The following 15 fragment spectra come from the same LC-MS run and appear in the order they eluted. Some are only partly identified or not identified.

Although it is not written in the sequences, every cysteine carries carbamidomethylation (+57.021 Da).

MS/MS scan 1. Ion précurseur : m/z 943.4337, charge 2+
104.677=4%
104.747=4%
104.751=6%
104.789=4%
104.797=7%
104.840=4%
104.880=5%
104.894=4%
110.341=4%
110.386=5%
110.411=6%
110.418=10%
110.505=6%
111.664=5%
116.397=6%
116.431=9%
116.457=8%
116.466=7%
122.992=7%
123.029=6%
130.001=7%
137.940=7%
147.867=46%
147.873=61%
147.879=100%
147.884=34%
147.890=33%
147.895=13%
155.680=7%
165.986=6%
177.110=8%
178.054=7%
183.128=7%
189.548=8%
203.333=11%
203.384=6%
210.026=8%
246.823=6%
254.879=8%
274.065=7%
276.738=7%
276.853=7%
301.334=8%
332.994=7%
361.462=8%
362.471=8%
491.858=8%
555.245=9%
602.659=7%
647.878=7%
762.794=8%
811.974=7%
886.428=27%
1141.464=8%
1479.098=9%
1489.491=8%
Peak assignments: 886.428 = y8, 555.245 = b5
Candidate sequences:
#1 APEQEATAAMPETSAPER (60%)
#2 anything else (40%)

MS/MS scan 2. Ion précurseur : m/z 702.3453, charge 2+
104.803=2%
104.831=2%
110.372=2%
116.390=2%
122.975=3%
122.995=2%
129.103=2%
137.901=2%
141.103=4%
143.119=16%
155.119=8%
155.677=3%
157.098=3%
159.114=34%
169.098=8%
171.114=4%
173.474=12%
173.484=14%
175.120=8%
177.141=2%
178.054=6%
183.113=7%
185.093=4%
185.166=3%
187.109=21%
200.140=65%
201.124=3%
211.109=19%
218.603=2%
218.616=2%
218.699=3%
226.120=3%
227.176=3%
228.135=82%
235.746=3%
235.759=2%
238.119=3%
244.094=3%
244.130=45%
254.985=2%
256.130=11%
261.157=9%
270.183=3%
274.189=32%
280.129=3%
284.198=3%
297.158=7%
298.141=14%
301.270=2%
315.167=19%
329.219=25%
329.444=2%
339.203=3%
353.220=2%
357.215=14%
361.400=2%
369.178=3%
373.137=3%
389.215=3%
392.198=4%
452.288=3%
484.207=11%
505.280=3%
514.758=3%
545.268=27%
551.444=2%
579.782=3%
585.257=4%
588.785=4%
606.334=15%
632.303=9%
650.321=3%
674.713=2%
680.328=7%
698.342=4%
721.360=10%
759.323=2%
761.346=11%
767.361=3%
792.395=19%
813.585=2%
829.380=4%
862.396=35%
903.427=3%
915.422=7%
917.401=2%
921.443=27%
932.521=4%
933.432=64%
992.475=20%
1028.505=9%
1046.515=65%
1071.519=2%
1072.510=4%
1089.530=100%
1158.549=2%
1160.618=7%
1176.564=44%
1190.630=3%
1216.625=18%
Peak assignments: 261.157 = y2 +NK, 392.198 = y3 +M, 505.280 = y4 +L, 606.334 = y5 +T, 721.360 = y6 +D, 792.395 = y7 +A, 921.443 = y8 +E, 992.475 = y9 +A, 1089.530 = y10 +P, 545.268 = y10++, 1176.564 = y11 +S, 588.785 = y11++, 228.135 = b2 +NL, 315.167 = b3 +S, 129.103 = y1-H2O, 244.130 = y2-NH3, 903.427 = y8-H2O, 1071.519 = y10-H2O, 1072.510 = y10-NH3, 1158.549 = y11-H2O, 579.782 = y11-H2O++, 211.109 = b2-NH3, 297.158 = b3-H2O, 298.141 = b3-NH3, 200.140 = a2, 141.103 = PA-CO internal, 157.098 = SP-CO internal, 169.098 = PA internal, 183.113 = LS-H2O internal, 185.093 = SP internal, 201.124 = LS internal, 238.119 = SPA-H2O internal, 256.130 = SPA internal, 369.178 = PAEA internal, 484.207 = PAEAD internal, 585.257 = PAEADT internal
Candidate sequences:
#1 NLSPAEADTLMNK (99%)
Likely interfering peptide: SVGILATENEDVR, charge 2, m/z 701.86; its peaks: 175.120 = y1, 187.109 = b2, 274.189 = y2, 357.215 = b4, 389.215 = y3, 632.303 = y5, 761.346 = y6, 862.396 = y7, 933.432 = y8, 1046.515 = y9, 1216.625 = y11

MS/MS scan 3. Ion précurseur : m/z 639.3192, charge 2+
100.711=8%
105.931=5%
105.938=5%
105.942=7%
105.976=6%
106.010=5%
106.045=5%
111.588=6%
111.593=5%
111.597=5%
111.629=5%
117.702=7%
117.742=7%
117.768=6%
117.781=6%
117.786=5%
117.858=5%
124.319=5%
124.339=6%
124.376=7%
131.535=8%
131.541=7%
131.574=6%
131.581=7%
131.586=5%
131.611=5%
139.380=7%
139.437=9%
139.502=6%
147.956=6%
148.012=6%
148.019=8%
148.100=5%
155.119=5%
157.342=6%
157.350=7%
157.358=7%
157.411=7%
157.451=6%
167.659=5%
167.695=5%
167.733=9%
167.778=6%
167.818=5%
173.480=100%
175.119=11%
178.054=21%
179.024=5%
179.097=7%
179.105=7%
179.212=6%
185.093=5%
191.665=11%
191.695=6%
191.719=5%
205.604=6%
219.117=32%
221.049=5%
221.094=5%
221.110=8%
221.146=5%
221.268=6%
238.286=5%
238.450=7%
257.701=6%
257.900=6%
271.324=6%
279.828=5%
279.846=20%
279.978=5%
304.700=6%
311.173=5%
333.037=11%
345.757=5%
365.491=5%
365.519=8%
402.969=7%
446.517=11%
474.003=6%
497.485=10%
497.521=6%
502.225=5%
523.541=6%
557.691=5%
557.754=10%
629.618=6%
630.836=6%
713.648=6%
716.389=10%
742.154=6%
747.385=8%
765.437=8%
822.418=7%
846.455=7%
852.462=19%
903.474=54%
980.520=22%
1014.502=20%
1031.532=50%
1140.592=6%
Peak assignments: 175.119 = y1 +R, 747.385 = y6, 846.455 = y7 +V, 903.474 = y8 +G, 1031.532 = y9 +Q, 1014.502 = y9-NH3, 311.173 = b3-CH4SO, 219.117 = a2
Candidate sequences:
#1 M(+15.99)VQGVQMELAR (98%)

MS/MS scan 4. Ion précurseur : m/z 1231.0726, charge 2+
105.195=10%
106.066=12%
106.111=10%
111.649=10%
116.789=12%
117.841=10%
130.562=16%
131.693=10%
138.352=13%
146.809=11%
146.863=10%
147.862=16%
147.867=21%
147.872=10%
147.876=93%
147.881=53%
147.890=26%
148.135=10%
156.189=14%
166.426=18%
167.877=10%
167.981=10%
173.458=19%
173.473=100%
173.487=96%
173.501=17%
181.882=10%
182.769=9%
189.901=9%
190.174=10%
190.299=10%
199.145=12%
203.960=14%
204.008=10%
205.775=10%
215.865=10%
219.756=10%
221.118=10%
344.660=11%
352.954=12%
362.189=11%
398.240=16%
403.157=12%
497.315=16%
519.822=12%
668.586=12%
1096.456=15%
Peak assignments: 199.145 = b2 +VV, 497.315 = b5 +VQA
Candidate sequences:
#1 VVVQAVDNSDGTTSSDNSDFYIK (60%)
#2 anything else (40%)

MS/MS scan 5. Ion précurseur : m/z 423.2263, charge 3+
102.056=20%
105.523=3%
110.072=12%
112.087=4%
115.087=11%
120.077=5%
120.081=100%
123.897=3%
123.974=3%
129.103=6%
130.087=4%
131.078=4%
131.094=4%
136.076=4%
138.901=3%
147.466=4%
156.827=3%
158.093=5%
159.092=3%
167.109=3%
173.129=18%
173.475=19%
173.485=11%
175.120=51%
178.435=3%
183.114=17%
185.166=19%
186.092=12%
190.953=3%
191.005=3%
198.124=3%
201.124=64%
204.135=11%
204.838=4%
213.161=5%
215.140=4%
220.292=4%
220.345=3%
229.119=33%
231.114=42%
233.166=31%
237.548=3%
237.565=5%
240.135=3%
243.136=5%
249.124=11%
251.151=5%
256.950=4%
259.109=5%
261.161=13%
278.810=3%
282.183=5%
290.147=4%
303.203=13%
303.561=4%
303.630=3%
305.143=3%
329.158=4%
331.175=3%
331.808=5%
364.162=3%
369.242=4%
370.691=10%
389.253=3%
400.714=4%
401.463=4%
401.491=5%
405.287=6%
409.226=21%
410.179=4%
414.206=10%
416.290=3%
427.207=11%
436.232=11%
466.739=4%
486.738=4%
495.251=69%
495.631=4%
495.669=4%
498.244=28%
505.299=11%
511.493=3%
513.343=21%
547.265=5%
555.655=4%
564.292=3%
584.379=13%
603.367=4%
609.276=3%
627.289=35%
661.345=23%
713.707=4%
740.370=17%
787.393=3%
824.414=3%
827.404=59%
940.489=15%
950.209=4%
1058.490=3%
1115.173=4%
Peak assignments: 175.120 = y1 +R, 290.147 = y2 +D, 427.207 = y3 +H, 498.244 = y4 +A, 627.289 = y5 +E, 740.370 = y6 +L, 370.691 = y6++, 827.404 = y7 +S, 414.206 = y7++, 940.489 = y8 +L, 229.119 = b2 +VE, 158.093 = y1-NH3, 410.179 = y3-NH3, 609.276 = y5-H2O, 305.143 = y5-H2O++, 201.124 = a2, 102.056 = immonium E, 110.072 = immonium H, 112.087 = immonium R-NH3
Candidate sequences:
#1 VEVLSLEAHDR (99%)

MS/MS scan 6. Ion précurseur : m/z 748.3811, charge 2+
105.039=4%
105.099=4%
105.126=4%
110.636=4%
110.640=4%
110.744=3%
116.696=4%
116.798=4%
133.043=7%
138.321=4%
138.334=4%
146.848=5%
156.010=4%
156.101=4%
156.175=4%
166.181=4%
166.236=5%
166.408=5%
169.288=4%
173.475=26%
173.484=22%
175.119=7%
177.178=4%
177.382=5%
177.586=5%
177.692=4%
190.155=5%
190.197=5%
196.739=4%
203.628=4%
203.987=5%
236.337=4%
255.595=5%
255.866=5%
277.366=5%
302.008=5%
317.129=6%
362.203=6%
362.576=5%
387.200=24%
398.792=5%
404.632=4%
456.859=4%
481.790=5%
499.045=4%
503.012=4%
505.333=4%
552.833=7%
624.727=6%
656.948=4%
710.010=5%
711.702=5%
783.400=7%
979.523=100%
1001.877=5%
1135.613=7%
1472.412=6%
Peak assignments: 175.119 = y1 +R, 387.200 = y3 +PD, 783.400 = y7, 979.523 = y9 +PV, 1135.613 = y11 +GV, 317.129 = CGV internal, 133.043 = immonium C(cam)
Candidate sequences:
#1 SLCGVPVPAIDPDR (90%)

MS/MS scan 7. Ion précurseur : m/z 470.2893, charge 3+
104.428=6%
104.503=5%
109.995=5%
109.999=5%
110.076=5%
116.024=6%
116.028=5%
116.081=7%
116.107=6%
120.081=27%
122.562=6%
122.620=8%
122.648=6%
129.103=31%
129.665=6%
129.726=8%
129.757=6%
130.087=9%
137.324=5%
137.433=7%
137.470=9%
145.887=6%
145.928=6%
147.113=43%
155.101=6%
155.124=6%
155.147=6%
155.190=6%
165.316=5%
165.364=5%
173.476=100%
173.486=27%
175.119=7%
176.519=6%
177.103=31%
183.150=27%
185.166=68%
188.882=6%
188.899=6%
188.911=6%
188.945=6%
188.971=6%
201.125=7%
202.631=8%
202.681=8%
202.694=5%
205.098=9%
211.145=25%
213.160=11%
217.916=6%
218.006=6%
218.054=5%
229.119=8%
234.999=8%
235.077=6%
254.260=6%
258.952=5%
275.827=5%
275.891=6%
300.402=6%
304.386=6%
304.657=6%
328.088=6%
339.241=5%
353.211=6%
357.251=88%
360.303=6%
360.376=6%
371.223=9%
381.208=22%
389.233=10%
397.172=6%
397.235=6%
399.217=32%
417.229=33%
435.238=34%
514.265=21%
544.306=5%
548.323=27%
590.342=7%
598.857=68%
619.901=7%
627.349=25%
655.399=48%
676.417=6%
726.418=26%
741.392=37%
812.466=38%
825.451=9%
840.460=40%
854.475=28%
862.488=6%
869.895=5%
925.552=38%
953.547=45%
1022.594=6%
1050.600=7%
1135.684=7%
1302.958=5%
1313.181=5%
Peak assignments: 147.113 = y1 +K, 357.251 = y3 +PL, 598.857 = y10++, 655.399 = y11++ +L, 213.160 = b2 +VL, 726.418 = b6, 953.547 = b8 +LN, 129.103 = y1-H2O, 130.087 = y1-NH3, 339.241 = y3-H2O, 590.342 = y10-NH3++, 185.166 = a2, 925.552 = a8, 514.265 = LRED internal
Candidate sequences:
#1 VLLREDLNVPLK (98%)

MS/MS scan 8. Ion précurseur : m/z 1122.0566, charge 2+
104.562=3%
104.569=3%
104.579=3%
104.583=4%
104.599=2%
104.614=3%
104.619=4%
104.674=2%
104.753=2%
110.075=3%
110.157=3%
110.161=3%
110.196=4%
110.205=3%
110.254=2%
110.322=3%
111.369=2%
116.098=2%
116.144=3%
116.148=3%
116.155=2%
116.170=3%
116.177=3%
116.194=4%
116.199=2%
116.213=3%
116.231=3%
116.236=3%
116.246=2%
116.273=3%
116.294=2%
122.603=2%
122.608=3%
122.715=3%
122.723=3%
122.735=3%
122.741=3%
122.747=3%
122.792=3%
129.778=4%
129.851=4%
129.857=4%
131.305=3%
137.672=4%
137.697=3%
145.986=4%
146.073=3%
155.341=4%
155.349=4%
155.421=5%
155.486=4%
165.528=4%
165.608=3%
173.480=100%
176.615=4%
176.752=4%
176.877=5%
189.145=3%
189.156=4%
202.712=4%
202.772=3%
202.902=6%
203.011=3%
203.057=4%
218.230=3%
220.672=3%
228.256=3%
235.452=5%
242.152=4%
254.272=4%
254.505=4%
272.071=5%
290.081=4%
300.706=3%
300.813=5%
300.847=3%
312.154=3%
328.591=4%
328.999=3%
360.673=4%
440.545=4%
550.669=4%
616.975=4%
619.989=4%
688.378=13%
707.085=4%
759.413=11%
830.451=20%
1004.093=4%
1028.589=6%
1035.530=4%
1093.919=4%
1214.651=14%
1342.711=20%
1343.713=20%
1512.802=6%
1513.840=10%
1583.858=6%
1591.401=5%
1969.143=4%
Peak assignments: 688.378 = y6, 759.413 = y7 +A, 830.451 = y8 +A, 1028.589 = y10 +VV, 1214.651 = y12 +AD, 1342.711 = y14 +GA, 1583.858 = y17 +AGI, 290.081 = b2 +EC, 272.071 = b2-H2O, 1343.713 = y14 13C
Candidate sequences:
#1 ECLQEAGIGAADVVAAGITNQR (90%)

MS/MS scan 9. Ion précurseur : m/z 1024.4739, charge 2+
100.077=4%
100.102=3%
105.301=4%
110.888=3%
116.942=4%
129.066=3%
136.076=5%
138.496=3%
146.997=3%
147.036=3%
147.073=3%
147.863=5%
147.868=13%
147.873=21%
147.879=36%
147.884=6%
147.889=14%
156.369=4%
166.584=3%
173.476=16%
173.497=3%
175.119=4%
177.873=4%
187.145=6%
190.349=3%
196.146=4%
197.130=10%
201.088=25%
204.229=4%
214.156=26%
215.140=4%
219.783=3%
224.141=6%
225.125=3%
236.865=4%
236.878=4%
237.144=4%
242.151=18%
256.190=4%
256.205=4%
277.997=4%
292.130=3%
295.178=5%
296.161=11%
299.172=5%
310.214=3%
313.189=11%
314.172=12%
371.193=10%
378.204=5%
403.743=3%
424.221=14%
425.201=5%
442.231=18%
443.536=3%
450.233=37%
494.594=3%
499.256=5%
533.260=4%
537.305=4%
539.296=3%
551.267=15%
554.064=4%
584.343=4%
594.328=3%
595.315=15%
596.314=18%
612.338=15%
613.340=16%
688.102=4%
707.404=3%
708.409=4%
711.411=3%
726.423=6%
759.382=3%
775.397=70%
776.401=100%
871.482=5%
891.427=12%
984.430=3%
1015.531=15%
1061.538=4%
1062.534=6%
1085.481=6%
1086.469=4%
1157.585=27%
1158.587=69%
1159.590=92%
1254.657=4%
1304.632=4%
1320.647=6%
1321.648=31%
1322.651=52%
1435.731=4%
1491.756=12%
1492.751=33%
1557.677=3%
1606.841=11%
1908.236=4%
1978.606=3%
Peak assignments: 551.267 = y4, 984.430 = y9, 1085.481 = y10 +T, 1557.677 = y14, 215.140 = b2 +TL, 378.204 = b3 +Y, 533.260 = y4-H2O, 197.130 = b2-H2O, 187.145 = a2, 136.076 = immonium Y
Candidate sequences:
#1 TLYLDDEITGSMSAPFCK (90%)
Likely interfering peptide: QIAELGIYPAVDPLDSTSR, charge 2, m/z 1023.03; its peaks: 175.119 = y1, 242.151 = b2, 313.189 = b3, 442.231 = b4, 450.233 = y4, 612.338 = b6, 775.397 = y7, 1157.585 = y11, 1320.647 = y12

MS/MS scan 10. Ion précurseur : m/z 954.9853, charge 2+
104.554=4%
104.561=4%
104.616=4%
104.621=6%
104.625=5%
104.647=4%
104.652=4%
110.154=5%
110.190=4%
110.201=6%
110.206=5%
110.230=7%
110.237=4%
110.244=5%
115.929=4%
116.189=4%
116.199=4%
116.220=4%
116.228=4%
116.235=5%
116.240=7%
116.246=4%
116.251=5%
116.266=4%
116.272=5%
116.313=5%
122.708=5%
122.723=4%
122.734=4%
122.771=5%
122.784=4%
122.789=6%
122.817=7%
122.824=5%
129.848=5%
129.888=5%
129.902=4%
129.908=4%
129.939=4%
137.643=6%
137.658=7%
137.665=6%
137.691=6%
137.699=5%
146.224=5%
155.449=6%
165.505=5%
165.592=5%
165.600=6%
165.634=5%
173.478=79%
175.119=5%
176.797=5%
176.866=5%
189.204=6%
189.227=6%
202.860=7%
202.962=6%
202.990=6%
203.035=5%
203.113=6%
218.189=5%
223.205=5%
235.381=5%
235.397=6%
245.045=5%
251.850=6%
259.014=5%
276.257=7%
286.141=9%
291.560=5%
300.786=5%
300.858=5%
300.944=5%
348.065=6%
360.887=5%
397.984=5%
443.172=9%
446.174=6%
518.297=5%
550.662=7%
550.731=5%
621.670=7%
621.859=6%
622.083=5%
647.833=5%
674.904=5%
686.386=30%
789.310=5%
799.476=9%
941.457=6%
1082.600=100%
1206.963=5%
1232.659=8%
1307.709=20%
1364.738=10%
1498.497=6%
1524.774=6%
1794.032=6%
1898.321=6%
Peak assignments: 175.119 = y1 +R, 686.386 = y6, 799.476 = y7 +L, 1082.600 = y9 +PW, 1307.709 = y12 +PGA, 1364.738 = y13 +G, 1524.774 = y14 +C, 286.141 = b3 +VDA, 446.174 = DAVC internal
Candidate sequences:
#1 VDAVCGPGAPWLPSDIVR (90%)

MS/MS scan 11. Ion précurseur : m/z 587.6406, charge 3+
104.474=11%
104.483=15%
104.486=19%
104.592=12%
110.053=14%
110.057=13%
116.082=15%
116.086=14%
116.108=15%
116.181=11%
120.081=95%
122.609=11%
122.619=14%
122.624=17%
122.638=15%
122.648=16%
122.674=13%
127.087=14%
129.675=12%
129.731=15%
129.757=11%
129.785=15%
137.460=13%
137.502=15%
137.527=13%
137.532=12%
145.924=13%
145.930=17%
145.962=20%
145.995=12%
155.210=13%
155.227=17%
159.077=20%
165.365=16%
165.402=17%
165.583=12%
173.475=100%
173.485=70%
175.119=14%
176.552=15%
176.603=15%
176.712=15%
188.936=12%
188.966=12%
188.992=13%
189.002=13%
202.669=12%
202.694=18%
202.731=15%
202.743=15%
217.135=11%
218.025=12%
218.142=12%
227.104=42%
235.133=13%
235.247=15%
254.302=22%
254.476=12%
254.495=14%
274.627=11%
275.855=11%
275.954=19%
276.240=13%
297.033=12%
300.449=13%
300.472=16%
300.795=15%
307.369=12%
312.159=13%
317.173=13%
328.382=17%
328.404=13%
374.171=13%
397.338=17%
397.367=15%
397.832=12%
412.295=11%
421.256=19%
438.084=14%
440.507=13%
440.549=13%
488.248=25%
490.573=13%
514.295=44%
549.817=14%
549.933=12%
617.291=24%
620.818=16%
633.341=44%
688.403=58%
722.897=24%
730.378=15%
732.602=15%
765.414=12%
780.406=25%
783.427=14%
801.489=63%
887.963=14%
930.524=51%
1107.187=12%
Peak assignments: 175.119 = y1 +R, 488.248 = y4 +SPE, 617.291 = y5 +E, 730.378 = y6 +L, 783.427 = b7, 765.414 = b7-H2O, 120.081 = immonium F
Candidate sequences:
#1 KLEDLPSFTLESPER (90%)

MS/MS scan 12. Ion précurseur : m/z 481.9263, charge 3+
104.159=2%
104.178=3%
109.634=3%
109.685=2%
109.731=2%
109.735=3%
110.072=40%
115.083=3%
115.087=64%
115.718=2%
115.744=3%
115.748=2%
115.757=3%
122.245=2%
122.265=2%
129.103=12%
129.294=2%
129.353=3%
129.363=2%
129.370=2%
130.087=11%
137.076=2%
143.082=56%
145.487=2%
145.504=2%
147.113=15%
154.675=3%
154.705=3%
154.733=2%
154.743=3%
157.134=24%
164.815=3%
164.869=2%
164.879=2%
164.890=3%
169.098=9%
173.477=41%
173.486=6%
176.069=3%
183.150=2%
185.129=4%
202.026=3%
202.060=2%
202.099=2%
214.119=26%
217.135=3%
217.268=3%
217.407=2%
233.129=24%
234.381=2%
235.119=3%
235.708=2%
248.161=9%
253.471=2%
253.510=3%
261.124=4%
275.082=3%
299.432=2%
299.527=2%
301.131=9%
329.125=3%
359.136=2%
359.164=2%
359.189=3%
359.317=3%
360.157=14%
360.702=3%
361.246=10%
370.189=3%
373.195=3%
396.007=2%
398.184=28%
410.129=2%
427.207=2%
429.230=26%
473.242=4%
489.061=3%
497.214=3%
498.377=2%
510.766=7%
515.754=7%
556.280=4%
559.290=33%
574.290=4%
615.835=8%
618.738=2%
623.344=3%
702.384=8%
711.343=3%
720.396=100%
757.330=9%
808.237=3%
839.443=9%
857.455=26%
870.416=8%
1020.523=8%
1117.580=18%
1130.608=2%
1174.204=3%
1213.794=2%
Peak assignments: 147.113 = y1 +K, 248.161 = y2 +T, 361.246 = y3 +L, 623.344 = y5 +FD, 720.396 = y6 +P, 360.702 = y6++, 857.455 = y7 +H, 429.230 = y7++, 1020.523 = y8 +Y, 510.766 = y8++, 1117.580 = y9 +P, 559.290 = y9++, 615.835 = y10++ +L, 143.082 = b2 +AA, 214.119 = b3 +A, 129.103 = y1-H2O, 130.087 = y1-NH3, 702.384 = y6-H2O, 839.443 = y7-H2O, 115.087 = a2, 157.134 = AL-CO internal, 185.129 = AL internal, 233.129 = PY-CO internal, 235.119 = HP internal, 261.124 = PY internal, 301.131 = YH internal, 360.157 = PFD internal, 398.184 = PYH internal, 473.242 = PFDL internal, 497.214 = HPFD internal, 574.290 = PFDLT internal, 757.330 = PYHPFD internal, 110.072 = immonium H
Candidate sequences:
#1 AAALPYHPFDLTK (99%)

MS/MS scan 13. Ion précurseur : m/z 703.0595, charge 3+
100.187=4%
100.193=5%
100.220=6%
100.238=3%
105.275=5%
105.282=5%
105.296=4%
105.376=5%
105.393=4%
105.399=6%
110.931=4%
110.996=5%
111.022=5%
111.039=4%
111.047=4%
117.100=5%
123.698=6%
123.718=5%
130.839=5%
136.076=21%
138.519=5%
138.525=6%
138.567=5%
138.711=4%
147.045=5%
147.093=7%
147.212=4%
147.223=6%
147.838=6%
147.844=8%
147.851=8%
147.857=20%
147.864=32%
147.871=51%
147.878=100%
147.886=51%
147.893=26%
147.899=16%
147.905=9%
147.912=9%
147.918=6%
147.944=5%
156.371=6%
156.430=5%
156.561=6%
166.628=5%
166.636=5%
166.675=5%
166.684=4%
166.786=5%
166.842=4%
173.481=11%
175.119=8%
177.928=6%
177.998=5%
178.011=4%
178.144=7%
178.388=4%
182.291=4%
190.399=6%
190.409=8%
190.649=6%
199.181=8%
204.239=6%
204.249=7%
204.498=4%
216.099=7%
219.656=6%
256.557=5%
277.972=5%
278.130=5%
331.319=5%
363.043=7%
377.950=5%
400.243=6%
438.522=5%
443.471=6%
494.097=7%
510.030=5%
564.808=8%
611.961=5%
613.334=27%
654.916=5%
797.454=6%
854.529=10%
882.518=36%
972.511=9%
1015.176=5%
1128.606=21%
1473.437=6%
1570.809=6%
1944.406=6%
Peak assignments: 175.119 = y1 +R, 1128.606 = y11, 564.808 = y11++, 613.334 = y12++ +P, 882.518 = b8, 854.529 = a8, 136.076 = immonium Y
Candidate sequences:
#1 APLRPLAYPPAGSLAQSLER (60%)
#2 anything else (40%)

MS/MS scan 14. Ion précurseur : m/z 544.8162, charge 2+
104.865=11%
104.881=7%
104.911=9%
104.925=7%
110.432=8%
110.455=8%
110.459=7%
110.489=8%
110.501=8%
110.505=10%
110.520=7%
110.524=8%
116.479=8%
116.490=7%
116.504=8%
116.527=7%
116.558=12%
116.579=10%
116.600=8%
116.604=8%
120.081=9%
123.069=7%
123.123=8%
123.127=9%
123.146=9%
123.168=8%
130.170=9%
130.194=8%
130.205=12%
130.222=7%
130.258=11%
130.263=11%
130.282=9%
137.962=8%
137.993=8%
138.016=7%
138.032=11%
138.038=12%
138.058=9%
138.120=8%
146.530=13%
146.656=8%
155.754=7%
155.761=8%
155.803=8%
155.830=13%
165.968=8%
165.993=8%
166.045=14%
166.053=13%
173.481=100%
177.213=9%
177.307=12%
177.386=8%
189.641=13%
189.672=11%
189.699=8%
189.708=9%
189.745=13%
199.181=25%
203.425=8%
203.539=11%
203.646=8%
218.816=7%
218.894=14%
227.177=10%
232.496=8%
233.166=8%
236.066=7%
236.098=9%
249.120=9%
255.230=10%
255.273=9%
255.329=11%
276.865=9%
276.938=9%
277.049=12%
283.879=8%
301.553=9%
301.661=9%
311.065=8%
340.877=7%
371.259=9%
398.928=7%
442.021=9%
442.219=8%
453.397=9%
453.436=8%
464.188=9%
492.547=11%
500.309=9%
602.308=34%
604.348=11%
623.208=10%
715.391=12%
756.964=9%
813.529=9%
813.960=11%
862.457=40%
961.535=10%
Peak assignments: 602.308 = y5, 301.661 = y5++, 715.391 = y6 +I, 862.457 = y7 +F, 227.177 = b2 +LI, 199.181 = a2, 120.081 = immonium F
Candidate sequences:
#1 LIFIGPSWR (90%)

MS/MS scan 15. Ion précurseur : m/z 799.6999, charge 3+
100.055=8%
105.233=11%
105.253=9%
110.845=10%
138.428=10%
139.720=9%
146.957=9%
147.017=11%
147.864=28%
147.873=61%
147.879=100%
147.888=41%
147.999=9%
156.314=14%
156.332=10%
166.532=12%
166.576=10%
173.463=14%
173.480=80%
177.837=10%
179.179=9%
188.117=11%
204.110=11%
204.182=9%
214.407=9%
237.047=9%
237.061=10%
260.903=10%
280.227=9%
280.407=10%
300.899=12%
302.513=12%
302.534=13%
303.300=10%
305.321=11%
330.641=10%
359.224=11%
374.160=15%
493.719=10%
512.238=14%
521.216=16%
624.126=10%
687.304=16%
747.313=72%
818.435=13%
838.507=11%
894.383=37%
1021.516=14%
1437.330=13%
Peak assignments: 521.216 = y4, 747.313 = y6 +PE, 374.160 = y6++, 894.383 = y7 +F, 687.304 = b12-NH3++
Candidate sequences:
#1 MDKNYNLPVDAELFPEGCER (60%)
#2 anything else (40%)

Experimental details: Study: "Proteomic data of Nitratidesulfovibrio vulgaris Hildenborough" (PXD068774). The sample comes from Nitratidesulfovibrio vulgaris str. Hildenborough. The sample: strain: Hildenborough DSM 644; material: whole cell pellet; treatment: no sulfamethoxazole; dose: 0 µM; medium: hydrogen, acetate, sulfate; time: day 31, late stationary phase; extract: tryptic digest of crude extract. Peptides were produced with trypsin as the protease. Setup: Orbitrap Fusion, HCD.